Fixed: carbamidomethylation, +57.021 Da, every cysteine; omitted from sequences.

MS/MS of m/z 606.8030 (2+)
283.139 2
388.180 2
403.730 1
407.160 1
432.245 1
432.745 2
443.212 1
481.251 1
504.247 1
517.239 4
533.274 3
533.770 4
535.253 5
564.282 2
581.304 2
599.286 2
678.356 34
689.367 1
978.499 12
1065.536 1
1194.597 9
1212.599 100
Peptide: FSDGKPYKDR
Probability: 99%
Mods: none; Monoisotopic mass: 1211.5935 Da; Error: -1.7 ppm; Organism: Caulobacter vibrioides; Observed mass: 1211.591 Da
Ions assigned: 403.730 = y6++, 407.160 = b4, 432.245 = y7++, 504.247 = int(PYKD), 517.239 = b5-H2O, 533.274 = y9++, 535.253 = b5, 564.282 = y4-NH3, 581.304 = y4, 678.356 = y5, 978.499 = y8, 1065.536 = y9, 1212.599 = precursor

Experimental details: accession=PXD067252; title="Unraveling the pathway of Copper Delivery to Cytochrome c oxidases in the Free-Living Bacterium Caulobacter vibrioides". The sample was prepared from Caulobacter vibrioides NA1000. The sample: strain: NA1000; material: whole cells. The proteins had been digested by trypsin. Instrument | timsTOF Pro.